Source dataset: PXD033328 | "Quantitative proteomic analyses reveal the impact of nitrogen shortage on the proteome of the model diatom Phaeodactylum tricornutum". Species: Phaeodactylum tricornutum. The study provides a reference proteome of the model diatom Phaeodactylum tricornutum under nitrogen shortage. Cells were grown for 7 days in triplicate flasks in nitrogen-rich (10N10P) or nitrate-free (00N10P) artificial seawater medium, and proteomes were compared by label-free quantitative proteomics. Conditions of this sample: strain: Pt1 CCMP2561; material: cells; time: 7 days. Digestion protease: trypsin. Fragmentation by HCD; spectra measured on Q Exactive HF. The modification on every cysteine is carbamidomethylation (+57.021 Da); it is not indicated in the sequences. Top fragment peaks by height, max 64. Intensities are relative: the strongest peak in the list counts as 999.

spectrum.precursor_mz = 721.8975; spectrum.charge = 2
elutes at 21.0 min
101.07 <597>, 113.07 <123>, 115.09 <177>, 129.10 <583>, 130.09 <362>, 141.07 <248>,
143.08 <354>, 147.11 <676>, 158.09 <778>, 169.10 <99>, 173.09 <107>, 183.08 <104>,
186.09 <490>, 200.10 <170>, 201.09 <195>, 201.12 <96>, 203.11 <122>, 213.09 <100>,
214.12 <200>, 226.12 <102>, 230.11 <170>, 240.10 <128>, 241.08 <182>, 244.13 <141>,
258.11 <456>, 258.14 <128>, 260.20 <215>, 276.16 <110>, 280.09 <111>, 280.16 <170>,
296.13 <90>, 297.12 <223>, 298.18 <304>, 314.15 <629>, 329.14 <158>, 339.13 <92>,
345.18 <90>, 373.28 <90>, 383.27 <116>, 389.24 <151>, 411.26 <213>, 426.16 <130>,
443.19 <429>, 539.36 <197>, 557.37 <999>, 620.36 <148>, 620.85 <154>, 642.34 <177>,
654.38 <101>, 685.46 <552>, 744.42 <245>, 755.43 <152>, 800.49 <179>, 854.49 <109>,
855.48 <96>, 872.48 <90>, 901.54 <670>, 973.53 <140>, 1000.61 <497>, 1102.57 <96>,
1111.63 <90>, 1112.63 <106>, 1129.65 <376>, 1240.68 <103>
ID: NAQEVTDKPSLIK, 0.99
Chemical formula: C62H107N17O22 | Precursor error: +1.9 ppm | Intensity explained: 72% | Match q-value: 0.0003 | Source protein: transketolase (PHATRDRAFT_29260, B7G5R3) | Taxon: Phaeodactylum tricornutum
Assigned peaks:
101.07 → immonium Q
129.10 → y1-H2O
130.09 → y1-NH3
147.11 → y1
158.09 → a2
186.09 → b2
200.10 → int(AQ)
201.12 → int(VT)
230.11 → int(QE-CO)
240.10 → int(QE-H2O)
244.13 → int(DK)
258.11 → int(QE)
260.20 → y2
280.16 → int(PSL-H2O)
296.13 → b3-H2O
297.12 → b3-NH3
298.18 → int(PSL)
314.15 → b3
329.14 → int(AQE)
345.18 → int(TDK)
373.28 → y3
411.26 → int(PSLI)
426.16 → b4-NH3
443.19 → b4
539.36 → y5-H2O
557.37 → y5
620.85 → y11-NH3^2+
685.46 → y6
800.49 → y7
901.54 → y8
1000.61 → y9
1129.65 → y10
1240.68 → y11-NH3